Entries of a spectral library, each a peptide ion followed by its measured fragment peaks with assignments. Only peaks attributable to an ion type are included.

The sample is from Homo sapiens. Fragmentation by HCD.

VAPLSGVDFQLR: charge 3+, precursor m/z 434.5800
112.087 : 2 "imm. R-NH3"
120.081 : 76 "imm. F"
129.103 : 10 "internal GV-CO"
141.103 : 2 "internal AP-CO"
143.118 : 21 "a(2)"
145.061 : 1 "internal SG"
157.097 : 2 "internal GV"
158.092 : 10 "y(1)-NH3"
169.097 : 5 "internal AP"
171.113 : 16 "b(2)"
175.119 : 49 "y(1)"
183.149 : 43 "internal PL-CO"
201.123 : 6 "internal LS"
211.144 : 23 "internal PL"
215.104 : 1 "internal VD"
226.118 : 2 "internal SGV-H2O"
235.108 : 25 "internal DF-CO"
244.129 : 6 "internal SGV"
258.145 : 2 "internal LSG"
263.102 : 7 "internal DF"
268.165 : 6 "b(3)"
271.176 : 9 "y(2)-NH3"
276.134 : 7 "internal FQ"
280.165 : 11 "internal PLS-H2O"
282.171 : 6 "y(4)^2+"
288.203 : 41 "y(2)"
298.175 : 13 "internal PLS"
355.198 : 24 "internal PLSG"
359.156 : 9 "internal SGVD"
391.160 : 6 "internal DFQ"
399.236 : 23 "y(3)-NH3"
416.262 : 59 "y(3)"
454.267 : 15 "internal PLSGV"
497.310 : 13 "a(6)"
507.289 : 11 "b(6)-H2O"
525.302 : 18 "b(6)"
546.303 : 7 "y(4)-NH3"
563.330 : 75 "y(4)"
569.294 : 21 "internal PLSGVD"
660.347 : 9 "y(5)-H2O"
661.336 : 7 "y(5)-NH3"
678.357 : 100 "y(5)"
739.394 : 2 "b(8)"
834.447 : 8 "y(7)"
903.465 : 2 "y(8)-H2O"
904.453 : 4 "y(8)-NH3"
921.480 : 32 "y(8)"
1034.570 : 9 "y(9)"
Match confidence: confident